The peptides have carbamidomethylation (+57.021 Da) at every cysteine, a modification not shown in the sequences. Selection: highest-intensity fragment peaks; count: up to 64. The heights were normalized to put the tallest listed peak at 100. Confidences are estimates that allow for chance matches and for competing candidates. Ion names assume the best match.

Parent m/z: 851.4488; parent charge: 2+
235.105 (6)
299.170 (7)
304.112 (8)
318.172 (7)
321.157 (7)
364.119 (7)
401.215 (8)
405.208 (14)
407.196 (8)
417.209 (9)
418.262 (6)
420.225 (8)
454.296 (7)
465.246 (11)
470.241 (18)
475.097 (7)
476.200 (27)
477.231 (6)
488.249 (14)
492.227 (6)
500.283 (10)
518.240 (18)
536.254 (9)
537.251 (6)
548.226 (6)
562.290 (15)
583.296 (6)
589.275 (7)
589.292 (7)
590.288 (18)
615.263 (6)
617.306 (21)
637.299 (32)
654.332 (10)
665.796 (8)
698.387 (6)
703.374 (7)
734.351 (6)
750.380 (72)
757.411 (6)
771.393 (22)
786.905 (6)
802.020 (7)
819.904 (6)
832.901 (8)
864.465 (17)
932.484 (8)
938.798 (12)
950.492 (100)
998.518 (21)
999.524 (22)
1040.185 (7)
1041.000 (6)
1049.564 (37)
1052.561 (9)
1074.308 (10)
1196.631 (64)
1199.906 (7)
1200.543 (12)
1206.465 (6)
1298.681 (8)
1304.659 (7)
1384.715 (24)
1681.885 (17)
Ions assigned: {"y4": 536.254, "y5": 637.299, "y6": 750.380, "y8": 950.492, "y9": 1049.564, "y10": 1196.631, "y12": 1384.715, "b4": 405.208, "y4-H2O": 518.240, "y8-H2O": 932.484, "b5-H2O": 488.249}
Sequences that fit:
  FAVSTFVSILTEMTR, 99%
Mods: none; Molecular formula: C77H124N18O23S; Theoretical neutral mass: 1700.8807 Da; Matched intensity: 43%; Cleavages seen: 8 of 14; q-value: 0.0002; Protein match: Protein LEG1 homolog (leg1, Q5QT17); Order not fixed by the main ion series: F1-V3, S8-I9, E12-R15

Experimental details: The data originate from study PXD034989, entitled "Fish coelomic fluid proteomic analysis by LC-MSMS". Whole fluids stacked on NuPAGE gel and in-gel trypsin digested; HPLC fractions digested in solution. nanoLC on Aurora C18 column with 120 min (fluids) or 40 min (fractions) gradient, timsTOF Pro PASEF DDA. Protein digestion was performed with trypsin. The mass spectrometer used for acquisition was timsTOF Pro.